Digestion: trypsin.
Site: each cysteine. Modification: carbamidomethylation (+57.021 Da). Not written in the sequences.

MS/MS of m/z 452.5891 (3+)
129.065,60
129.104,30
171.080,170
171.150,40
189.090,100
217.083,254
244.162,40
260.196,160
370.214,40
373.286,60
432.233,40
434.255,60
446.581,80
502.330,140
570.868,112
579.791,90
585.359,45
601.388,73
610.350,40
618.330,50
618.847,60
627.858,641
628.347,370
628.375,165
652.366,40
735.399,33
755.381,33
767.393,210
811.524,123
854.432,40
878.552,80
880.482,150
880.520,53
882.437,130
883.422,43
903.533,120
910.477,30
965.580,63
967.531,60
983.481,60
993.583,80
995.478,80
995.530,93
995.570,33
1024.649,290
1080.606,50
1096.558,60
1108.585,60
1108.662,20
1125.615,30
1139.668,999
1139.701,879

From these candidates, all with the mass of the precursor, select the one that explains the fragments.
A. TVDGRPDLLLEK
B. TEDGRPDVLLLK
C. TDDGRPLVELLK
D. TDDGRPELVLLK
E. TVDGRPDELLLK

C.

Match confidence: very high, 99%
Fragment ions:
m/z 129.104: y1-H2O+
m/z 189.090: a2+
m/z 217.083: b2+
m/z 260.196: y2+
m/z 373.286: y3+
m/z 446.581: precursor-H2O+++
m/z 502.330: y4+
m/z 601.388: y5+
m/z 618.847: y11-H2O++
m/z 627.858: y11++
m/z 755.381: b7+
m/z 811.524: y7+
m/z 854.432: b8+
m/z 983.481: b9+
m/z 1024.649: y9+
m/z 1096.558: b10+
m/z 1139.668: y10+